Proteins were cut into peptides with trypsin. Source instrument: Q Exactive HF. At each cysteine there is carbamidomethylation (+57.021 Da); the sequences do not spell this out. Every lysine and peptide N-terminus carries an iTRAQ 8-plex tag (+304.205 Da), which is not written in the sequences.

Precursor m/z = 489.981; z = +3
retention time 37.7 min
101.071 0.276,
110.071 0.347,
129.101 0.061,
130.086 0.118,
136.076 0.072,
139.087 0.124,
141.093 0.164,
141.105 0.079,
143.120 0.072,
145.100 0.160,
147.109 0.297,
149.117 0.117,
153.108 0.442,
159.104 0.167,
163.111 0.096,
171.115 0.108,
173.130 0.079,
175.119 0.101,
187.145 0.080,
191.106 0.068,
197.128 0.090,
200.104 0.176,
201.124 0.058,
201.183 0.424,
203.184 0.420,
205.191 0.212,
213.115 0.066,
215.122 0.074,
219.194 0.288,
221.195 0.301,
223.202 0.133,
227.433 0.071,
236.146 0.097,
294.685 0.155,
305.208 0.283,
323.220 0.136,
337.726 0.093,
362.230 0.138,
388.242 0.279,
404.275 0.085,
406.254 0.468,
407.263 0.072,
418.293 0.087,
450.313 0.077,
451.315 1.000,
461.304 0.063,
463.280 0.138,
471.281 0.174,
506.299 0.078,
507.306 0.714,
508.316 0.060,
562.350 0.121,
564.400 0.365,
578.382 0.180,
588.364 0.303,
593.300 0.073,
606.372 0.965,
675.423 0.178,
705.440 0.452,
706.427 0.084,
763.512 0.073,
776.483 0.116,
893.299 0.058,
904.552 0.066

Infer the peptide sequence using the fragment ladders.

With m/z 489.981 and charge 3+, the precursor has a neutral mass of 1466.921 Da.

b-ion series, N-terminus onward, starting at 1.007 (a proton):
b1 406.254: +405.247 = T with the terminal +304.21
b2 507.306: +101.052 = T
b3 606.372: +99.066 = V
b4 705.440: +99.068 = V
b5 776.483: +71.043 = A
b6 904.552: +128.069 = Q
What is left from the last b ion to MH+ less water: 545.37 = a gap (could be K(+304.21) + L/I, in either order)

So far the sequence reads TTVVAQ[545.37 Da], with masses in place of the unread parts.

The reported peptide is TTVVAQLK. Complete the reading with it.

Gap 545.37 -> LK[iTRAQ8plex] (545.384)
Peptide mass: 1466.928 Da (calculated).

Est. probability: 99%
Matched peaks:
  101.07 immonium Q
  406.25 b1
  451.32 y1
  507.31 b2
  564.40 y2
  578.38 a3
  588.36 b3-H2O
  606.37 b3
  675.42 y3-NH3
  705.44 b4
  776.48 b5
  904.55 b6